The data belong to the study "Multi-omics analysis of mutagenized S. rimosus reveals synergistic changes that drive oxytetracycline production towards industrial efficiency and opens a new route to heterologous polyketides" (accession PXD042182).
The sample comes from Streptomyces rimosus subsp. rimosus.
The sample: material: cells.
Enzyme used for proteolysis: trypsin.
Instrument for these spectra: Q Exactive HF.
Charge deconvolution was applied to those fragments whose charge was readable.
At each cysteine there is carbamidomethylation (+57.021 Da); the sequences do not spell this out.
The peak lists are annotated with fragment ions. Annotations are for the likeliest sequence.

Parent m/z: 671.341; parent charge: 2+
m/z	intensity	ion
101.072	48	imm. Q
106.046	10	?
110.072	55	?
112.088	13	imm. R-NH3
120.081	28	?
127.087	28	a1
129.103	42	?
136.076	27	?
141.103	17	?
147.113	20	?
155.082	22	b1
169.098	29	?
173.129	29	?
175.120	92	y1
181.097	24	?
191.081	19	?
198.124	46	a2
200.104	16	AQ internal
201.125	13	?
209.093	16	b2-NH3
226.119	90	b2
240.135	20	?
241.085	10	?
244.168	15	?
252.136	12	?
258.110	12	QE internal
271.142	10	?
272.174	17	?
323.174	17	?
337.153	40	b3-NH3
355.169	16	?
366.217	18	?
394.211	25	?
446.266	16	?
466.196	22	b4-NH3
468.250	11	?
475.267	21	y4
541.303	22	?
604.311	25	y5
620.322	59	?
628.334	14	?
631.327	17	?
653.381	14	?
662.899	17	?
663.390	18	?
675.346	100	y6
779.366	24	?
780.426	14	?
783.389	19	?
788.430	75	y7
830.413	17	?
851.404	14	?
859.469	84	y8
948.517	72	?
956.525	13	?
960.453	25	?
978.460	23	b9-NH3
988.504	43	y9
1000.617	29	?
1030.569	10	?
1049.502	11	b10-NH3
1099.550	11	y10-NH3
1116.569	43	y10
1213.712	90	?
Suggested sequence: [Delta:H(2)C(2)]-QAQEAIAEQATR
Probability: 50%
Also possible: none
Precursor neutral mass: 1340.667 Da